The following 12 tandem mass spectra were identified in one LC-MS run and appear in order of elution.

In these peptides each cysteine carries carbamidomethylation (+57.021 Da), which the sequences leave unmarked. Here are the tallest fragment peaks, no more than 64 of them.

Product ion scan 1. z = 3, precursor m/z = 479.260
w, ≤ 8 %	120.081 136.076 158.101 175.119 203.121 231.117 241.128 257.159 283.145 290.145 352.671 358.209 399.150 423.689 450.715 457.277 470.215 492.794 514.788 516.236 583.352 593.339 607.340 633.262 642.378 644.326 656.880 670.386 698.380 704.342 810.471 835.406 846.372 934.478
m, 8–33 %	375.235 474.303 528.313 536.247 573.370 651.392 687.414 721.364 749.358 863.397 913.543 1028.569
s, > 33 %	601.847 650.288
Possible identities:
  TRYDNVNVVTVR	99%
Bonds covered: 7 of 11
Protein: Isopropylmalate dehydrogenase-like domain-containing protein (PPAR00522_LOCUS17778, A0A7S0VFD1)
Location: 132-143
Assignments: immonium Y (136.08) | y1 (175.12) | b2-NH3 (241.13) | y2-NH3 (257.16) | y3-NH3 (358.21) | y3 (375.24) | b7-NH3++ (423.69) | y4-NH3 (457.28) | y4 (474.30) | b4 (536.25) | y5 (573.37) | b5-NH3 (633.26) | b5 (650.29) | y6-NH3 (670.39) | y6 (687.41) | a6 (721.36) | b6 (749.36) | a7 (835.41) | b7-NH3 (846.37) | b7 (863.40)

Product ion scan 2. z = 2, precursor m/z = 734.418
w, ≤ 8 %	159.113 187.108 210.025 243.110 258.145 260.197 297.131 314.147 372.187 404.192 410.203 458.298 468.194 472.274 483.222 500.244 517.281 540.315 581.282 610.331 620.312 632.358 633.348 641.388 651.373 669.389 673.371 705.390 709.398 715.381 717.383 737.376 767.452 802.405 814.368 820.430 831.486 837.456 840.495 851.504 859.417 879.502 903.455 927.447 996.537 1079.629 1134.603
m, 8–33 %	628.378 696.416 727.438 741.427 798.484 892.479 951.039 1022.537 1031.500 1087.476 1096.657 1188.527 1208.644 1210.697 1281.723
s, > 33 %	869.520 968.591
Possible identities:
  SVANQVAAVRPDLK	99%
Bonds covered: 10 of 13
Protein: Ribosomal eL28/Mak16 domain-containing protein (PPAR00522_LOCUS1073, A0A7S0UR37)
Location: 92-105
Assignments: a2 (159.11) | b2 (187.11) | internal NQ (243.11) | b3 (258.15) | y2 (260.20) | internal ANQ (314.15) | b4 (372.19) | y4 (472.27) | b5-NH3 (483.22) | b5 (500.24) | y10-NH3++ (540.32) | y5 (628.38) | y12-H2O++ (632.36) | y6 (727.44) | y7 (798.48) | y8-H2O (851.50) | y8 (869.52) | y9 (968.59) | y10-NH3 (1079.63) | y10 (1096.66) | b12 (1208.64) | y11 (1210.70) | y12 (1281.72)

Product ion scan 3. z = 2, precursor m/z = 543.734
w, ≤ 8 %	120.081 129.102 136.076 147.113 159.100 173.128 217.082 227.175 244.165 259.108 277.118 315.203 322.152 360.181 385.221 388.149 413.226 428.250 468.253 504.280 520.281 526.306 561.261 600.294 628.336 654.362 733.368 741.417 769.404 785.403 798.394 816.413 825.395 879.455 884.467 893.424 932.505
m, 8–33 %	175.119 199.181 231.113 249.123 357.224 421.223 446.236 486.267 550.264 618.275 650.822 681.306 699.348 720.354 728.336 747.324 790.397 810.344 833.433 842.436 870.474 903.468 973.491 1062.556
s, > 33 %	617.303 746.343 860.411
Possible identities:
  EFEMEVM(+15.99)R	90%
Bonds covered: 6 of 7
Protein: Carbamoyl phosphate synthase arginine-specific large chain, chloroplastic (PPAR00522_LOCUS9383, A0A7S0YCQ4)
Location: 174-181
Assignments: immonium F (120.08) | y1 (175.12) | a2 (249.12) | b2-H2O (259.11) | b2 (277.12) | y2 (322.15) | y3-CH4SO (357.22) | b3-H2O (388.15) | y3 (421.22) | y4-CH4SO (486.27) | y4 (550.26) | y5-CH4SO (617.30) | y5 (681.31) | y6 (810.34)
Likely co-fragmented peptide: ISEAYEVLTDDNKK/3 at m/z 542.27, with y1 (147.11) | y4 (504.28) | y6 (720.35) | y7 (833.43) | y8 (932.51)

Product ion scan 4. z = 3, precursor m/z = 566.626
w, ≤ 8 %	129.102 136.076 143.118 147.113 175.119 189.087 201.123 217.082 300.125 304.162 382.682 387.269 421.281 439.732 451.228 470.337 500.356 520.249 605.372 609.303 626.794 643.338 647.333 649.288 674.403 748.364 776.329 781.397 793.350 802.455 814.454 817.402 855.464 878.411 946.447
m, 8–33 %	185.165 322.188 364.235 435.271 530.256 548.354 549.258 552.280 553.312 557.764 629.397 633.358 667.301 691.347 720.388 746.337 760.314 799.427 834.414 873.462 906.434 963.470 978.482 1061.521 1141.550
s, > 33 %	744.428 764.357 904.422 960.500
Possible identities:
  LLHAIGSQNPDTEFR	99%
Bonds covered: 10 of 14
Protein: Uncharacterized protein (PPAR00522_LOCUS15004, A0A7S0V5M0)
Location: 64-78
Assignments: y1 (175.12) | y2 (322.19) | b3 (364.24) | y6++ (382.68) | b4 (435.27) | y3 (451.23) | b5 (548.35) | y4 (552.28) | b6 (605.37) | y5-H2O (649.29) | y5 (667.30) | b7-H2O (674.40) | y6 (764.36) | b8-H2O (802.46)

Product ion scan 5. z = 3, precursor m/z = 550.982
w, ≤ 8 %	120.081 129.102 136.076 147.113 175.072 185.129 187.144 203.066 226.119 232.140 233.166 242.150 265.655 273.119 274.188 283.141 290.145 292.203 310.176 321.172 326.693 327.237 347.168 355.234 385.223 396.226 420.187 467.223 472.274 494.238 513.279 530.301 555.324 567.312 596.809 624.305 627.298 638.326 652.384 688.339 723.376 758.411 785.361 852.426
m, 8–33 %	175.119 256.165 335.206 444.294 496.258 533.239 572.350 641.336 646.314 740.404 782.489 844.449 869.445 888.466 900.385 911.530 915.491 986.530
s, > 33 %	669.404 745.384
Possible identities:
  KQQQQVELPQGIVR	99%
Bonds covered: 10 of 13
Protein: 4-hydroxy-3-methylbut-2-en-1-yl diphosphate synthase (ferredoxin), chloroplastic (PPAR00522_LOCUS323, A0A7S0ULX5)
Location: 469-482
Assignments: b2-H2O++ (120.08) | y1 (175.12) | internal PQ (226.12) | y2 (274.19) | internal PQG (283.14) | b5++ (321.17) | y6-NH3++ (326.69) | y6++ (335.21) | b3 (385.22) | internal LPQG (396.23) | y4 (444.29) | b4 (513.28) | y5-NH3 (555.32) | y5 (572.35) | b5-NH3 (624.31) | b5 (641.34) | y6-NH3 (652.38) | y6 (669.40) | b6-NH3 (723.38) | b6 (740.40) | y7 (782.49) | b7-NH3 (852.43) | b7 (869.45) | y8 (911.53)

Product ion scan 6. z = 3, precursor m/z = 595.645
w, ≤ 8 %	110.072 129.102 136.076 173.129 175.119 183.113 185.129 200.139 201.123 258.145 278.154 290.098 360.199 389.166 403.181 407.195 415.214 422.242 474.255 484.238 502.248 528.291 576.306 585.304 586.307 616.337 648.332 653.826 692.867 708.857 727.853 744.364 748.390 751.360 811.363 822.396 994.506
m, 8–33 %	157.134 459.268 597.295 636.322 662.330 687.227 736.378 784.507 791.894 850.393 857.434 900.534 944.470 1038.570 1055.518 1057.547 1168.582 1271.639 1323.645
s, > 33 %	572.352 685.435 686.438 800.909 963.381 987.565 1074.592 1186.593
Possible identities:
  AIESITLDREEIHMK	99%
Bonds covered: 8 of 14
Assignments: immonium H (110.07) | y1-H2O (129.10) | a2 (157.13) | b2 (185.13) | y2 (278.15) | y3 (415.21) | y4 (528.29) | y10++ (636.32) | y11++ (692.87) | y12++ (736.38) | y13-H2O++ (791.89) | y13++ (800.91) | y14++ (857.43) | y10 (1271.64)

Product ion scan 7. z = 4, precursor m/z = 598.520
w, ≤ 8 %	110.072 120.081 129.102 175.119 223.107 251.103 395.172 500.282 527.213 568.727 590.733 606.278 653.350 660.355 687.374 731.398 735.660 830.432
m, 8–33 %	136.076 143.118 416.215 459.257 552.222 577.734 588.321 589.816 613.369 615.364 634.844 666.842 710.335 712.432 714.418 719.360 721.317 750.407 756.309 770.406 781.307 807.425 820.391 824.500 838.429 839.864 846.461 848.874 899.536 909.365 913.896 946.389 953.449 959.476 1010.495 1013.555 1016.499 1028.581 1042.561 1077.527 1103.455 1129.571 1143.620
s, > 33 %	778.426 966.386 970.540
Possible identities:
  AVADAHMALFFNHGQCCAAGSR	90%
Bonds covered: 7 of 21
Protein: Aldehyde dehydrogenase domain-containing protein (PPAR00522_LOCUS17301, A0A7S0VE95)
Location: 338-359
Assignments: immonium H (110.07) | immonium F (120.08) | a2 (143.12) | y1 (175.12) | y10++ (552.22) | y13++ (756.31) | y7 (781.31) | y15-NH3++ (839.86) | y8 (909.37) | y16++ (913.90) | y9 (966.39) | y10 (1103.46)

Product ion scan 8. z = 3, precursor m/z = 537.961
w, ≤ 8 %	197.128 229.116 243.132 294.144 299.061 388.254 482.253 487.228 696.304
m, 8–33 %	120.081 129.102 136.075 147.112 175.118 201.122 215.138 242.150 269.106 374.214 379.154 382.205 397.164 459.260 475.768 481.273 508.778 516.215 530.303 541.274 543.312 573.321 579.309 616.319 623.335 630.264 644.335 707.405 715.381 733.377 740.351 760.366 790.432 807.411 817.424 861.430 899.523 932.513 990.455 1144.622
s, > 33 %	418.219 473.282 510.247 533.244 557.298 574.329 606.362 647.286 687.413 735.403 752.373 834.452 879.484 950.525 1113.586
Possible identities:
  QTVAVYAATKGFLDK	90%
Bonds covered: 6 of 14
Protein: ATP synthase subunit alpha (PPAR00522_LOCUS16928, A0A7S0V9Y1)
Location: 497-511
Assignments: immonium F (120.08) | y1-H2O (129.10) | immonium Y (136.08) | y1 (147.11) | b4-H2O (382.21) | y9++ (475.77) | b5-H2O (481.27) | b5-NH3 (482.25) | b10-NH3++ (508.78) | y10++ (557.30) | y5 (579.31) | b6-H2O (644.34) | y6 (707.41) | b7-H2O (715.38) | b7 (733.38) | y7-H2O (790.43) | y8 (879.48) | y9-H2O (932.51) | y9 (950.53) | y10 (1113.59)

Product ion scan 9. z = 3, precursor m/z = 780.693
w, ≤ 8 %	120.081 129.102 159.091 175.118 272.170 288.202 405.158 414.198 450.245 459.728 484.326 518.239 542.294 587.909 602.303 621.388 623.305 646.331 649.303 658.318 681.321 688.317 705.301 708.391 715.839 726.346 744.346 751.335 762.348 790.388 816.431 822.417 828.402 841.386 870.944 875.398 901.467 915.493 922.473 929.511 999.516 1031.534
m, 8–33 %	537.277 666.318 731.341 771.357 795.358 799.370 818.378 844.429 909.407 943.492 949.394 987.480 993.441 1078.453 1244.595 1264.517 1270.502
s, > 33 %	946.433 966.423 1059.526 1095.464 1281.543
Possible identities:
  AGLGDKPCFIWEGNEESFQR	99%
Bonds covered: 13 of 19
Protein: Acetyl-coenzyme A synthetase (PPAR00522_LOCUS11893, A0A6U0VSC6)
Location: 102-121
Assignments: immonium F (120.08) | immonium W (159.09) | y1 (175.12) | internal PCF (405.16) | b5 (414.20) | y3 (450.25) | internal PCFI (518.24) | y4 (537.28) | b6 (542.29) | b11++ (623.31) | y5 (666.32) | y12-H2O++ (762.35) | y12++ (771.36) | y6 (795.36) | b8 (799.37) | y7 (909.41) | b9 (946.43) | y8-NH3 (949.39) | y8 (966.42) | a10 (1031.53) | b10 (1059.53) | y9-NH3 (1078.45) | y9 (1095.46) | y10-NH3 (1264.52) | y10 (1281.54)
Likely co-fragmented peptide: RYPNAEIVWSQEEHMNMGAYSHVLPR/4 at m/z 779.37, with y2 (272.17) | y4 (484.33) | b5 (602.30) | b6 (731.34) | b7 (844.43) | b8 (943.49)

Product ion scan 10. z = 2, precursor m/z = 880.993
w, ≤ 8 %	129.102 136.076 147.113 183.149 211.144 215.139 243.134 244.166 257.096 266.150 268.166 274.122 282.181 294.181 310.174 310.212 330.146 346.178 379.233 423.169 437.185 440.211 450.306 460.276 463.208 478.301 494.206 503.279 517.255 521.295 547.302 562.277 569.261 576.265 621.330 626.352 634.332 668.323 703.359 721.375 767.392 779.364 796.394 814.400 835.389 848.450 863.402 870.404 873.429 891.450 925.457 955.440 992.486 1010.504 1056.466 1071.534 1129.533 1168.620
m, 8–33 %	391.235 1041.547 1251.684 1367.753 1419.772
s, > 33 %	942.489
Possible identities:
  ELVPAPLVPNVEEVQK	90%
Bonds covered: 7 of 15
Protein: RNA helicase (PPAR00522_LOCUS460, A0A7S0Y9D1)
Location: 413-428
Assignments: y1-H2O (129.10) | y1 (147.11) | internal PL-CO (183.15) | internal PL (211.14) | a2 (215.14) | b2 (243.13) | internal PAP (266.15) | internal VPA (268.17) | internal APL (282.18) | internal LVP (310.21) | internal PAPL (379.23) | internal PNVE (440.21) | internal PAPLV (478.30) | y4 (503.28) | y11++ (626.35) | internal PNVEEV (668.32) | y8-NH3 (925.46) | y8 (942.49) | y9 (1041.55) | y11 (1251.68) | y13 (1419.77)

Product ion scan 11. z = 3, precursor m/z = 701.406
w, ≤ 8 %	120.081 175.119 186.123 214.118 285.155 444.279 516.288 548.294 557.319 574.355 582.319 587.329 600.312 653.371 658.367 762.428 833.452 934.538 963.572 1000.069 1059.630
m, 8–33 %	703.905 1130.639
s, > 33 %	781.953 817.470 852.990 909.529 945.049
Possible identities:
  NVAIAAGVTSAALLATIAYRR	90%
Bonds covered: 9 of 20
Protein: FAD-binding domain-containing protein (PPAR00522_LOCUS5801, A0A7S0UUD0)
Location: 22-42
Assignments: y1 (175.12) | a2 (186.12) | b2 (214.12) | b3 (285.16) | y4-NH3 (548.29) | y10++ (574.36) | y13++ (703.91) | y6-NH3 (762.43) | y15++ (781.95) | y16++ (817.47) | y17++ (852.99) | y18++ (909.53) | y19++ (945.05) | y8 (963.57) | y9-NH3 (1059.63)

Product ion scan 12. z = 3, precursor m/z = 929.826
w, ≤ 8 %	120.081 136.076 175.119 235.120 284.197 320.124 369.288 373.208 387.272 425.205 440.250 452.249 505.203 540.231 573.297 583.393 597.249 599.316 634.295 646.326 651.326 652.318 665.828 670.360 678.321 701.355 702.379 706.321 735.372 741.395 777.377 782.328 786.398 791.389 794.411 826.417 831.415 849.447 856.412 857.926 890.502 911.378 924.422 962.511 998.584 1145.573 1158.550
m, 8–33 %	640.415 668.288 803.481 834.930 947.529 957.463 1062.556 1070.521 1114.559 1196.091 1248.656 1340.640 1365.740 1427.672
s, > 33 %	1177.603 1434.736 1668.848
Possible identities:
  IGLLYGQAFGVPHWASQLFAEEVVR	99%
Bonds covered: 12 of 24
Protein: Alpha-glucan water dikinase phosphohistidine-like domain-containing protein (PPAR00522_LOCUS11336, A0A7S0UXT4)
Location: 87-111
Assignments: immonium F (120.08) | immonium Y (136.08) | y1 (175.12) | internal PH (235.12) | b3 (284.20) | y6 (702.38) | y13++ (786.40) | y14-NH3++ (826.42) | y14++ (834.93) | y7 (849.45) | y8 (962.51) | y20++ (1114.56) | y10 (1177.60) | y21++ (1196.09) | y11 (1248.66) | y12 (1434.74) | y14 (1668.85)
Likely co-fragmented peptide: KDPVKDYEAVANAIAEVLDNSEYDDGSYGPVLVR/4 at m/z 928.71, with y3 (387.27) | b4 (440.25) | y5 (583.39) | y6 (640.42) | y7 (803.48) | y8 (890.50) | y9 (947.53) | y10 (1062.56) | y12 (1340.64)

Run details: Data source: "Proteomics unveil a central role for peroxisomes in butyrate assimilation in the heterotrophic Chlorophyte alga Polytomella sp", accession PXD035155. In terms of species, the sample is from Polytomella sp. SAG 198.80. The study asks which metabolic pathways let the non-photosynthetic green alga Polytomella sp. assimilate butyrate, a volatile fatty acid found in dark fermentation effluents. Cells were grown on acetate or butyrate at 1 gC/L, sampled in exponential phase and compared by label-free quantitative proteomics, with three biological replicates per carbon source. For digestion, trypsin was used. Note that the instrument was Q Exactive HF.